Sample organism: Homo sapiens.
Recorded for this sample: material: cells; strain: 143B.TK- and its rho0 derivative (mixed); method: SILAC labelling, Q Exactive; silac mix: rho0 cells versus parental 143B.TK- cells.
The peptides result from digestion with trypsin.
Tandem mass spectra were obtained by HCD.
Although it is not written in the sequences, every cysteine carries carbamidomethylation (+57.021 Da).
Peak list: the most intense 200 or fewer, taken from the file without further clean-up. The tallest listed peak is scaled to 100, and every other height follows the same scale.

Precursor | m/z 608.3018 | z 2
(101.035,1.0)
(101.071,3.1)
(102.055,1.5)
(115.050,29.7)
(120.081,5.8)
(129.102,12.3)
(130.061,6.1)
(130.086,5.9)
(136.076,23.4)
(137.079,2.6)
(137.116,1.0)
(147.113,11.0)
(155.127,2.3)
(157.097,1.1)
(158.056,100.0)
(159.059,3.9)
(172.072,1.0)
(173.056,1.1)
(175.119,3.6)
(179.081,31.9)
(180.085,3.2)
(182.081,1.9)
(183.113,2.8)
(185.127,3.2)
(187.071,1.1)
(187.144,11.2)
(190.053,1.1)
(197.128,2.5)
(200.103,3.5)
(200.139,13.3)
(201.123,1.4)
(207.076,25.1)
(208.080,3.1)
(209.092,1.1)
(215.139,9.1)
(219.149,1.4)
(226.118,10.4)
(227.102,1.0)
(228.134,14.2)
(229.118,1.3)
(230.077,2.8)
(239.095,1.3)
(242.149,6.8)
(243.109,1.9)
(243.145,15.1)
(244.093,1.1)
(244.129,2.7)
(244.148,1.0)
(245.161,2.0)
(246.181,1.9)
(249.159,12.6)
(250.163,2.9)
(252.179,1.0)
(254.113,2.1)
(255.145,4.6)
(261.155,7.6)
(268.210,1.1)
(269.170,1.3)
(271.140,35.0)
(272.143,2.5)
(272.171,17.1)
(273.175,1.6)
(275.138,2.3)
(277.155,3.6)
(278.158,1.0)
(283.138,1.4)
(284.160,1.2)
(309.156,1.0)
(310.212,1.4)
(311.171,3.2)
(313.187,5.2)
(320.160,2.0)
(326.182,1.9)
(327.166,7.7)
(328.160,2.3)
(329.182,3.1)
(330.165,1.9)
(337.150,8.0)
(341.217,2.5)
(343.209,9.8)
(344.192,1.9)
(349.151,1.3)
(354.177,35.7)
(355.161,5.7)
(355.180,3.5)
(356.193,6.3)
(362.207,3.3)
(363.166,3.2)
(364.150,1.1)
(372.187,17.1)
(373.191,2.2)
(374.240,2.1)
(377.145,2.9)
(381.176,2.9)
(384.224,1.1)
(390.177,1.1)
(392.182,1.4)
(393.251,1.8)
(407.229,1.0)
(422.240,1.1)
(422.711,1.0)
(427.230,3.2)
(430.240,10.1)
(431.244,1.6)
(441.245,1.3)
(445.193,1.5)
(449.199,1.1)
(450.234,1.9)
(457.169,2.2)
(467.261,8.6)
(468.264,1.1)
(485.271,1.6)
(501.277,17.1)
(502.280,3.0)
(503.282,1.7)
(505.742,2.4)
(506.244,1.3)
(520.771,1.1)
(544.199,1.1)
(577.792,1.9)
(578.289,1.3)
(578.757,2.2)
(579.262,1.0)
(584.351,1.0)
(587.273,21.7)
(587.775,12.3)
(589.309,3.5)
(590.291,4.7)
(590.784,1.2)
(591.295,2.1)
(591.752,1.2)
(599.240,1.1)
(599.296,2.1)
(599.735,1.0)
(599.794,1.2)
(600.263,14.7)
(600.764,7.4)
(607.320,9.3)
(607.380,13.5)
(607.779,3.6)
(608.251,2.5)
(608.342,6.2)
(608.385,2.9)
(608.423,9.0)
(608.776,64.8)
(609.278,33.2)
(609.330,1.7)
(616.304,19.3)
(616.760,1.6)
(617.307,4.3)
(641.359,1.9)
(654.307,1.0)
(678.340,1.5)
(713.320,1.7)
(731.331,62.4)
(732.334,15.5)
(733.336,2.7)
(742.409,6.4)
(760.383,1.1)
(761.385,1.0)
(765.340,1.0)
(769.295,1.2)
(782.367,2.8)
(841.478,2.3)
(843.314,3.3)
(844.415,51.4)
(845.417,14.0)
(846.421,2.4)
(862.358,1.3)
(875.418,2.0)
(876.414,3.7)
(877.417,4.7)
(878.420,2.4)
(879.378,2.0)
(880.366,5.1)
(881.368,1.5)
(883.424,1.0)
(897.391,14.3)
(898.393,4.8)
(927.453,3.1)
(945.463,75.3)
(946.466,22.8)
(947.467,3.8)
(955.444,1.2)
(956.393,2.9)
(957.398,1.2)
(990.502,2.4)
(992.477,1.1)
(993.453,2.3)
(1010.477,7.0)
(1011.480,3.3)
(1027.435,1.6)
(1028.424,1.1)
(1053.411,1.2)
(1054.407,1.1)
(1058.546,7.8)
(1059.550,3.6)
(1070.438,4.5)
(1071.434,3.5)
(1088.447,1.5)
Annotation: 130.061 a1; 158.056 b1; 159.059 b1 13C; 175.119 y1; 187.071 int DA; 187.144 int IT-CO; 197.128 int IT-H2O; 201.123 int LD-CO; 215.139 int IT; 229.118 int LD; 243.145 a2; 244.148 a2 13C; 254.113 b2-NH3; 255.145 y2-NH3; 271.140 b2; 272.143 b2 13C; 272.171 y2; 273.175 y2 13C; 326.182 y3-NH3; 327.166 int ASAP; 330.165 int TLD; 343.209 y3; 344.192 a3; 354.177 b3-H2O; 355.161 b3-NH3; 355.180 b3-H2O 13C; 372.187 b3; 373.191 b3 13C; 422.711 y8 2+; 430.240 y4; 431.244 y4 13C; 445.193 int TLDD; 467.261 b4-H2O; 468.264 b4-H2O 13C; 485.271 b4; 501.277 y5; 502.280 y5 13C; 503.282 y5 13C2; 520.771 y10-H2O 2+; 599.296 precursor-H2O 2+; 599.794 precursor-H2O 2+ 13C; 616.304 y6; 617.307 y6 13C; 713.320 y7-H2O; 731.331 y7; 732.334 y7 13C; 733.336 y7 13C2; 844.415 y8; 845.417 y8 13C; 846.421 y8 13C2; 927.453 y9-H2O; 945.463 y9; 946.466 y9 13C; 947.467 y9 13C2; 1058.546 y10; 1059.550 y10 13C
Hits:
  (carb)-NITLDDASAPR (confidence 99%)
Formula: C49H82N16O20
Calculated mass: 1214.5891 Da
Mass error: -0.1 ppm
Protein match: Cold shock domain-containing protein E1 (CSDE1, O75534)
Location: 759-769
Protein's organism: Homo sapiens
Neutral mass: 1214.589 Da